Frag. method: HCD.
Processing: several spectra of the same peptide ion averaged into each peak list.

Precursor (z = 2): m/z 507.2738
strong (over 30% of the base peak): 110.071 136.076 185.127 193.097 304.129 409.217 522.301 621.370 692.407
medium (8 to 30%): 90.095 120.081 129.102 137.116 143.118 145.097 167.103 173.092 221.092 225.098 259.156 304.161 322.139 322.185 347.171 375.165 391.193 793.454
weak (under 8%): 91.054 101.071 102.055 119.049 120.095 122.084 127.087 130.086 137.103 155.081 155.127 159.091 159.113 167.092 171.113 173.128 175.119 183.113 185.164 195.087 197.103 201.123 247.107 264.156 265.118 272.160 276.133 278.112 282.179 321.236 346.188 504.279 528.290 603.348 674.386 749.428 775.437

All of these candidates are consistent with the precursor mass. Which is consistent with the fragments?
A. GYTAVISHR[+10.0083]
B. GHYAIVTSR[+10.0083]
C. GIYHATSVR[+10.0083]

Best fit: A

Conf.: 99%
Peaks accounted for:
mz,ion
185.127,y1
322.185,y2
409.217,y3
522.301,y4
621.370,y5
692.407,y6
793.454,y7
221.092,b2
322.139,b3
775.437,y7-H2O
304.129,b3-H2O
375.165,b4-H2O
193.097,a2
143.118,int AV-CO
145.097,int TA-CO
155.081,int TA-H2O
171.113,int AV
173.092,int TA
173.128,int IS-CO
183.113,int IS-H2O
197.103,int SH-CO
201.123,int IS
225.098,int SH
247.107,int YT-H2O
265.118,int YT
272.160,int TAV
110.071,immonium H
136.076,immonium Y